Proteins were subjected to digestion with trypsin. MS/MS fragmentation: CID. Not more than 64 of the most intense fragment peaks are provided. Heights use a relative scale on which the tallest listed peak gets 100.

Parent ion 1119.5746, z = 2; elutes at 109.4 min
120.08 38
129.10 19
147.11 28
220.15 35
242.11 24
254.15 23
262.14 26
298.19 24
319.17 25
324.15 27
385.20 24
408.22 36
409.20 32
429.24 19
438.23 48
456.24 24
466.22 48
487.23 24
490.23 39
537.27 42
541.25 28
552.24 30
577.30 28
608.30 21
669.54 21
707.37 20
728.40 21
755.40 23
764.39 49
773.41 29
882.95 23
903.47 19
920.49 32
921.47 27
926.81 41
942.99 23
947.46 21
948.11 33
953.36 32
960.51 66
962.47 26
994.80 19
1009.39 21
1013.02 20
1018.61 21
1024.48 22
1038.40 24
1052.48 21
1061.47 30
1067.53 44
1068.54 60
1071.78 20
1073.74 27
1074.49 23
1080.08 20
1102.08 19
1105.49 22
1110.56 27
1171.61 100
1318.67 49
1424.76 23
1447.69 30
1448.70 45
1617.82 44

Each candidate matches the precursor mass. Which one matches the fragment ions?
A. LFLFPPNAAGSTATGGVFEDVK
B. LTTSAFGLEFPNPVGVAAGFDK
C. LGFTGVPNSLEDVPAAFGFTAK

B
b and y ions matched to peaks: 1 for A, 16 for B and 1 for C.

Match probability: 99%
Explained peaks: imm(F) = 120.08, y1-H2O = 129.10, y1 = 147.11, y2 = 262.14, b4-H2O = 385.20, int. PNPV = 408.22, y3 = 409.20, b5-H2O = 456.24, y4 = 466.22, y5 = 537.27, y12-H2O++ = 577.30, y6 = 608.30, y7 = 707.37, y8 = 764.39, b8-H2O = 773.41, y17++ = 882.95, b9 = 920.49, y10 = 960.51, b10 = 1067.53, parent-H2O++ = 1110.56, y12 = 1171.61, y13 = 1318.67, y14 = 1447.69, y14 isotope = 1448.70, y16 = 1617.82